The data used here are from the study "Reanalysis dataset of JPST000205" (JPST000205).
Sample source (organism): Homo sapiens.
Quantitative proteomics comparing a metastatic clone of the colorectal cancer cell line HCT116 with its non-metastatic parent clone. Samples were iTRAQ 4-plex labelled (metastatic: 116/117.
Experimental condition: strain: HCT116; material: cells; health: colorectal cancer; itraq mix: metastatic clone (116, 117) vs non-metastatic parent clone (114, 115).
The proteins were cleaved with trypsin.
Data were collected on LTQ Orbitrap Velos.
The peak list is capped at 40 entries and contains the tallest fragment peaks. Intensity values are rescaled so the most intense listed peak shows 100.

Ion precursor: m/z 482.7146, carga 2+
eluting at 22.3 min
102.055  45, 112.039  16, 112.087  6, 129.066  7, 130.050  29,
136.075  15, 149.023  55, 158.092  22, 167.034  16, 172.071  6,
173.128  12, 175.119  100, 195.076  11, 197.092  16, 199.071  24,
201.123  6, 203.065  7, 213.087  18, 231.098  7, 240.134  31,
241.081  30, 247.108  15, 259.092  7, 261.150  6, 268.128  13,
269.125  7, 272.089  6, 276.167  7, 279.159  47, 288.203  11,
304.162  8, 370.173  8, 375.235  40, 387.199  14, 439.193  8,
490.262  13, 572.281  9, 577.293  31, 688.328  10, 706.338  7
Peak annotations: [(175.119, "y1"), (102.055, "a1"), (375.235, "y3"), (577.293, "y5"), (241.081, "b2-H2O"), (130.050, "b1"), (158.092, "y1-NH3"), (490.262, "y4"), (173.128, "internal SL-CO"), (288.203, "y2"), (688.328, "y6-H2O"), (259.092, "b2"), (231.098, "a2"), (706.338, "y6"), (203.065, "internal SD"), (201.123, "internal SL"), (112.087, "imm R-NH3")]
Putative peptide: [+42.0106]-SEESDSLR
Confidence: 0.99
Molecular formula: C37H61N11O19 | Calculated mass: 963.4145 Da | Error: +0.1 ppm | Matched intensity: 51% | Bonds covered: 7 of 7 | Source protein: Alpha-tocopherol transfer protein-like (TTPAL, Q9BTX7) | Position in protein: 2-9 | Organism: Homo sapiens | Measured neutral mass: 963.415 Da